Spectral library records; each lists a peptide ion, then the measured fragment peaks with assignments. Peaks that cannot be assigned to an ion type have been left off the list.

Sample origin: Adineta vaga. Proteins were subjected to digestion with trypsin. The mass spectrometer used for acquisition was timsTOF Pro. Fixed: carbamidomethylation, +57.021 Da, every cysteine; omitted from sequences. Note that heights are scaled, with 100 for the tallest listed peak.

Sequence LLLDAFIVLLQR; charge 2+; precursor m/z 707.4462
227.175 15 b2
300.154 26 internal-LDA
413.239 8 internal-LLDA
437.271 11 b4-H2O
447.226 12 internal-LDAF
508.318 14 b5-H2O
628.416 89 y5
673.384 10 b6
741.504 76 y6
768.464 13 b7-H2O
871.550 10 y7-NH3
885.542 7 b8
888.571 100 y7
959.604 39 y8
1056.628 13 y9-H2O
1074.638 91 y9
1187.721 25 y10
Chance of being right: 0.99

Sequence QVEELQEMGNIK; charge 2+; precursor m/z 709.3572
340.149 23 b3-NH3
431.265 32 y4
458.223 11 a4
469.192 17 b4-NH3
486.220 15 b4
562.297 16 y5
581.284 42 b5-H2O
819.404 100 y7
838.395 15 b7-H2O
932.486 69 y8
1061.535 31 y9
1140.511 12 b10-H2O
1172.554 19 y10-H2O
1190.572 88 y10
1253.586 12 b11-H2O
1417.703 70 prec
Chance of being right: 0.98

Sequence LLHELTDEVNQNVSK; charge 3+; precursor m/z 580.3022
364.234 12 b3
380.196 5 internal-LHE
447.254 17 y4
465.283 7 a4
476.243 12 b8(2+)
493.277 34 b4
575.315 29 y5
578.368 14 a5
606.361 17 b5
672.331 32 y6-NH3
689.357 100 y6
689.404 9 b6-H2O
788.428 17 y7
822.440 58 b7
933.473 9 b8-H2O
951.479 71 b8
1050.541 8 b9
1164.599 4 b10
Chance of being right: 0.99

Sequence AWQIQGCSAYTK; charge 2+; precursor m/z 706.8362
230.132 8 a2
258.124 12 b2
315.147 14 internal-WQ
386.183 45 b3
411.226 15 y3
482.263 9 y4
499.271 13 b4
514.247 9 y9(2+)
569.293 18 y5
671.312 6 y11(2+)
684.353 11 b6
729.327 12 y6
786.344 91 y7
896.382 43 y8-H2O
914.405 100 y8
1027.488 91 y9
1137.539 38 y10-H2O
1138.518 19 y10-NH3
1155.549 46 y10
1324.601 6 y11-NH3
1341.617 12 y11
Chance of being right: 0.99